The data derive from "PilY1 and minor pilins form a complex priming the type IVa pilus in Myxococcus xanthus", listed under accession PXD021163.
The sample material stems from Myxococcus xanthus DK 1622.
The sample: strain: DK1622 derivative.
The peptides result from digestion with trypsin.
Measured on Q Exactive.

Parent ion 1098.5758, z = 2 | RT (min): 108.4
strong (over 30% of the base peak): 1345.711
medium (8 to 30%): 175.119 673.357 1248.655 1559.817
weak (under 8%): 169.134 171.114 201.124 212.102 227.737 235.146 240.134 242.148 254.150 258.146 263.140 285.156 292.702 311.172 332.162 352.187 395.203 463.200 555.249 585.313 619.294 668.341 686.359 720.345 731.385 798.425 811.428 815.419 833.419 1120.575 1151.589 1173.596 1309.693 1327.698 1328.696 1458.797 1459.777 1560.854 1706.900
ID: GVTMTFTLPPGTSLGEVLGYR
How sure: probable
Modified residues: none
Bond coverage: 9 of 20
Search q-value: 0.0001
Protein: von Willebrand factor type A domain protein (MXAN_2537, Q1D9B7)
Measured neutral mass: 2195.137 Da
Residues the ladder does not order: G1-T3, M4-T5, G11-L18, G19-Y20
Identified fragments: 175.119: y1+ | 395.203: y3+ | 1151.589: y11+ | 1248.655: y12+ | 1345.711: y13+ | 673.357: y13++ | 1458.797: y14+ | 1559.817: y15+ | 1706.900: y16+ | 258.146: b3+ | 1327.698: y13-H2O+ | 1328.696: y13-NH3+ | 240.134: b3-H2O+ | 619.294: b6-H2O+ | 720.345: b7-H2O+ | 833.419: b8-H2O+ | 171.114: int(LG) | 201.124: int(VT) | 332.162: int(VTM)